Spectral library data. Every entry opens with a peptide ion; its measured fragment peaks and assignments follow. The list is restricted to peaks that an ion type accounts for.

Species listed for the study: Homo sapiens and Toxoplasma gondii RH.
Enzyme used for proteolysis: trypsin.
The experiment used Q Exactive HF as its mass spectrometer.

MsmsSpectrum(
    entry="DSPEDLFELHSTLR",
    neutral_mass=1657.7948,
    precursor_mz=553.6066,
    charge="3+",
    msms=[(110.072, 3, "Imm-H"), (120.081, 7, "Imm-F"), (199.108, 6, "PE-CO internal"), (227.103, 4, "PE internal"), (245.076, 4, "ED internal"), (261.160, 2, "LF internal"), (277.119, 5, "FE internal"), (288.203, 2, "y2"), (298.173, 4, "y5-H2O++"), (307.174, 9, "y5++"), (340.151, 2, "EDL-H2O internal"), (342.130, 17, "PED internal"), (358.163, 3, "EDL internal"), (363.716, 3, "y6++"), (376.187, 2, "DLF internal"), (389.253, 5, "y3"), (455.214, 7, "PEDL internal"), (476.284, 45, "y4"), (501.775, 16, "y8++"), (558.316, 10, "y9++"), (596.322, 6, "y5-NH3"), (613.344, 68, "y5"), (615.830, 15, "y10++"), (671.344, 8, "y11-H2O++"), (680.348, 14, "y11++"), (720.364, 6, "y12-NH3++"), (726.426, 64, "y6"), (728.876, 4, "y12++"), (731.326, 6, "PEDLFE internal"), (855.467, 100, "y7"), (1002.539, 82, "y8"), (1115.623, 25, "y9"), (1230.646, 34, "y10"), (1359.683, 22, "y11")]
)
Posterior probability: 99%

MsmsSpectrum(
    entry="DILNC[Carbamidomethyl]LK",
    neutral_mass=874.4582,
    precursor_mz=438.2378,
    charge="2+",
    msms=[(129.103, 10, "y1-H2O"), (130.087, 6, "y1-NH3"), (147.113, 10, "y1"), (201.124, 41, "a2"), (229.119, 5, "b2"), (260.198, 5, "y2"), (420.231, 18, "y3"), (517.242, 7, "y4-NH3"), (534.270, 29, "y4"), (647.355, 100, "y5")]
)
Posterior probability: 95%

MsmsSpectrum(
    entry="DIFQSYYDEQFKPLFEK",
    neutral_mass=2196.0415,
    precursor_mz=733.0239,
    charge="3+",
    msms=[(120.081, 23, "Imm-F"), (129.103, 9, "y1-H2O"), (136.076, 18, "Imm-Y"), (201.124, 37, "a2"), (229.119, 13, "b2"), (258.146, 8, "y2-H2O"), (423.224, 11, "y3"), (633.364, 100, "y5"), (722.366, 34, "y11++"), (761.458, 22, "y6"), (847.415, 44, "y13++"), (908.518, 14, "y7"), (1036.564, 51, "y8"), (1165.624, 48, "y9"), (1280.641, 61, "y10")]
)
Posterior probability: 99%

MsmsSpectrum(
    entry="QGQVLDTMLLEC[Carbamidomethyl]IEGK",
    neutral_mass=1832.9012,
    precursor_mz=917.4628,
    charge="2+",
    msms=[(297.120, 11, "b3-NH3"), (314.147, 10, "b3"), (396.188, 8, "b4-NH3"), (413.210, 3, "b4"), (429.238, 4, "y4-NH3"), (509.276, 4, "b5-NH3"), (606.294, 13, "y5"), (623.317, 5, "b6-H2O"), (641.328, 3, "b6"), (725.354, 4, "b7-NH3"), (735.337, 19, "y6"), (848.420, 27, "y7"), (873.418, 4, "b8"), (908.455, 32, "parent-H2O++"), (961.500, 34, "y8"), (968.484, 11, "b9-H2O"), (1082.547, 4, "b10-NH3"), (1092.542, 27, "y9"), (1193.590, 42, "y10"), (1211.598, 7, "b11-NH3"), (1308.621, 87, "y11"), (1421.702, 100, "y12"), (1520.769, 26, "y13")]
)
Posterior probability: 99%

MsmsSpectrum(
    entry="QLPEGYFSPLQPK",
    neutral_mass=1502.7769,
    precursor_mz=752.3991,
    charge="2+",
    msms=[(120.081, 4, "Imm-F"), (129.103, 4, "y1-H2O"), (136.076, 5, "Imm-Y"), (147.113, 3, "y1"), (199.108, 5, "PE-CO internal"), (214.156, 11, "a2"), (227.103, 7, "PE internal"), (242.151, 8, "b2"), (244.166, 10, "y2"), (284.125, 8, "PEG internal"), (339.204, 10, "b3"), (355.201, 3, "y3-NH3"), (426.235, 4, "SPLQ internal"), (582.364, 23, "y5"), (631.824, 9, "y11++"), (669.394, 12, "y6"), (681.293, 7, "PEGYFS internal"), (816.463, 15, "y7"), (1019.489, 31, "b9"), (1036.544, 64, "y9"), (1165.586, 31, "y10"), (1262.647, 100, "y11")]
)
Posterior probability: 99%